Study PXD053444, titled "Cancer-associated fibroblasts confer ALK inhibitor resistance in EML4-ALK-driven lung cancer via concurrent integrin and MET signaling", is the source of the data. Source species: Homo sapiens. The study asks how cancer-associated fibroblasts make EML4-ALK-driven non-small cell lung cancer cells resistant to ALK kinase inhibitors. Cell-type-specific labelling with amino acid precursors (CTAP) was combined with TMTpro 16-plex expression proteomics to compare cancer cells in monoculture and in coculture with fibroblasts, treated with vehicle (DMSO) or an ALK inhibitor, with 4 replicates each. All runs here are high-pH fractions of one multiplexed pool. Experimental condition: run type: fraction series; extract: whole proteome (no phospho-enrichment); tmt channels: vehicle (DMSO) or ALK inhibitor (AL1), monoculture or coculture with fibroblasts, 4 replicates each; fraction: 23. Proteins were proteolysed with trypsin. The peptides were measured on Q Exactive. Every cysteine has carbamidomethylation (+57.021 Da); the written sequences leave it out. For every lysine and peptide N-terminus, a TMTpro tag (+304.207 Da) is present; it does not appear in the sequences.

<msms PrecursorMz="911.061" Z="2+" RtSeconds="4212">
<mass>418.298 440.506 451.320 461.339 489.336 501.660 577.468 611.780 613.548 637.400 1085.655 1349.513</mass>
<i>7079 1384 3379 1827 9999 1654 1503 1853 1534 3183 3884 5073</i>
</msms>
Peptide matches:
1) LAPGTIVEVWK: 99%
Molecular formula: C74[13C]14H143N15[15N]4O21
Calculated monoisotopic mass: 1820.1057 Da
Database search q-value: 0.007
Precursor neutral mass: 1820.107 Da
Residues whose order the peaks leave open: P3-E8
Fragment annotation:
b2 489.336
b1 418.298
b8 1085.655
y1 451.320
y2 637.400
a2 461.339